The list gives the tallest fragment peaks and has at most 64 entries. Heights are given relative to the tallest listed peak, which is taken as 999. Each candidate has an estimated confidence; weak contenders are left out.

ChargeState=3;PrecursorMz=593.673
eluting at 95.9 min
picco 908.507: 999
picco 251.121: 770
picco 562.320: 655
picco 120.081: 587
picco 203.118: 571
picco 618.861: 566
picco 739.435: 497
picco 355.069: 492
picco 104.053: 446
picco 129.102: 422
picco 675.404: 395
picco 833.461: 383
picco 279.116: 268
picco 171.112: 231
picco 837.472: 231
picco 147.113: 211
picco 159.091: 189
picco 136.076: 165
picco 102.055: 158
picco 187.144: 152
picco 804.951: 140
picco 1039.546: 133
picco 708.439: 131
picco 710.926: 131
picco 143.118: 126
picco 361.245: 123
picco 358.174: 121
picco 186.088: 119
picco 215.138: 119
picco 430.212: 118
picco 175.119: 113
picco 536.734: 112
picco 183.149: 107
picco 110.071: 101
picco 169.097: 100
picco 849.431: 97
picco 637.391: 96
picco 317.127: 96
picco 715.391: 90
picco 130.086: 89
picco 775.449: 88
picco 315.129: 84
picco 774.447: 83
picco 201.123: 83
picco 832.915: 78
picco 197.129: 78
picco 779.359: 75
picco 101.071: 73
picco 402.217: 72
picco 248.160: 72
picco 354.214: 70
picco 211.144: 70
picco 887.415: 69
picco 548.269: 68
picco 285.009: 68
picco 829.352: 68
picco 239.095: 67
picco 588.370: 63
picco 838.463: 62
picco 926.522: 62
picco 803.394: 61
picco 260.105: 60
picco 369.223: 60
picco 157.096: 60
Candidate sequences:
1. LGMGALLGVAQGSVRPPR | almost certain
PTMs: none | Chemical formula: C77H135N25O21S | Calculated mass: 1777.9985 Da | Explained intensity: 34% | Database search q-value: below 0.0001 | Order not shown by the fragments: G8-R15
Peak annotations: 101.07 imm(Q), 104.05 imm(M), 143.12 a2, 171.11 b2, 175.12 y1, 260.11 MGA internal, 317.13 GMGA internal, 369.22 y3, 402.22 a5, 430.21 b5, 562.32 y11++, 618.86 y12++, 675.40 y13++, 710.93 y14++, 739.44 y15++, 804.95 y16++, 833.46 y17++
Likely interfering peptide: FMAEAYILTK (2+), giving 147.11 y1, 248.16 y2, 279.12 b2, 361.25 y3, 637.39 y5, 837.47 y7, 908.51 y8, 1039.55 y9

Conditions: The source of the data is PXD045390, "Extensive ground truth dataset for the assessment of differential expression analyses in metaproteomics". Cleaved with trypsin. MS2 spectra: HCD, acquired on Orbitrap Exploris 480.